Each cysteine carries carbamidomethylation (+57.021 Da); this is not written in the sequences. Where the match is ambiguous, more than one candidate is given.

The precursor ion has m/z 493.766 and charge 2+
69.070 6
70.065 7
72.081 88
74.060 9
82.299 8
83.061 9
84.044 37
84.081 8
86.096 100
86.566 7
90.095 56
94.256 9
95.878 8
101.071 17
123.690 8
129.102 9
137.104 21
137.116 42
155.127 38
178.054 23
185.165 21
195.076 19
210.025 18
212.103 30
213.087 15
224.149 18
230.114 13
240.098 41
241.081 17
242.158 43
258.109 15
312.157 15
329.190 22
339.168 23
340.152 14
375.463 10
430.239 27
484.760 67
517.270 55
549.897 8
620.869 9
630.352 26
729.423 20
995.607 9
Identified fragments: 72.081 is V immonium; 74.060 is T immonium; 84.044 is E-H2O immonium; 86.096 is L/I immonium; 101.071 is a(1); 137.116 is y(1)-H2O; 155.127 is y(1); 224.149 is y(2)-H2O; 230.114 is a(2); 240.098 is b(2)-H2O; 241.081 is b(2)-NH3; 242.158 is y(2); 258.109 is b(2); 329.190 is y(3); 339.168 is b(3)-H2O; 340.152 is b(3)-NH3; 430.239 is y(4); 484.760 is prec-H2O(2+); 517.270 is y(5); 630.352 is y(6); 729.423 is y(7)
What it could be:
  QEVISTSSK(+8.01) (0.99)
PTMs: a heavy SILAC label on K9; Formula: C34[13C]6H71N9[15N]2O17; Calculated monoisotopic mass: 985.5171 Da; Intensity explained: 69%; Bond coverage: 7 of 8; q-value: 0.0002; Protein: Small ribosomal subunit protein RACK1 (RACK1, P63244); Residues: 272-280; Taxon: Homo sapiens

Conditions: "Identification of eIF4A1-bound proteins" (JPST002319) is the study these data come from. Species sampled: Homo sapiens. Experimental condition: strain: HEK293; material: cells; extract: streptavidin pulldown; silac mix: light naive cells vs heavy SBP-tagged eIF4A1-expressing cells. The enzyme used for digestion was trypsin. Source instrument: Q Exactive.